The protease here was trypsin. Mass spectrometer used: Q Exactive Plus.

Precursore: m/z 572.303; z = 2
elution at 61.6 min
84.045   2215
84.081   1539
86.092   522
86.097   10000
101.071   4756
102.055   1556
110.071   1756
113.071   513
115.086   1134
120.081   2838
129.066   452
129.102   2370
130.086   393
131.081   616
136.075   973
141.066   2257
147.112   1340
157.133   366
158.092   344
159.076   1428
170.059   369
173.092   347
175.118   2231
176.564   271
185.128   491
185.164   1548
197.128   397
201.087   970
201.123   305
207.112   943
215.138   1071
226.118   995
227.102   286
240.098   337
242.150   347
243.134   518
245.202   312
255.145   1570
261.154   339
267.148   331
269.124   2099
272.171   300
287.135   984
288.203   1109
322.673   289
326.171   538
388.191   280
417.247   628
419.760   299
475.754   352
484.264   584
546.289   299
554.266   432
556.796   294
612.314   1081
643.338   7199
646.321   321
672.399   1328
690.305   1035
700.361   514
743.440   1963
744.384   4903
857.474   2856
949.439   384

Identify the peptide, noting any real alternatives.
1) GTQLTPEELR - 99%

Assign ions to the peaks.
84.045 -> immonium E-H2O | 86.097 -> immonium L/I | 101.071 -> immonium Q | 102.055 -> immonium E | 131.081 -> a2 | 141.066 -> b2-H2O | 158.092 -> y1-NH3 | 159.076 -> b2 | 175.118 -> y1 | 197.128 -> int LT-H2O | 215.138 -> int LT | 227.102 -> int PE | 242.150 -> int QL | 243.134 -> int EL | 269.124 -> b3-H2O | 287.135 -> b3 | 288.203 -> y2 | 417.247 -> y3 | 484.264 -> y8-H2O++ | 546.289 -> y4 | 643.338 -> y5 | 744.384 -> y6 | 857.474 -> y7

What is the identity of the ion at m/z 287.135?
The annotation at m/z 287.135 is b3, which stands for the first 3 residues (GTQ), charge 1+.

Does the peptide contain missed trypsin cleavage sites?
It has none.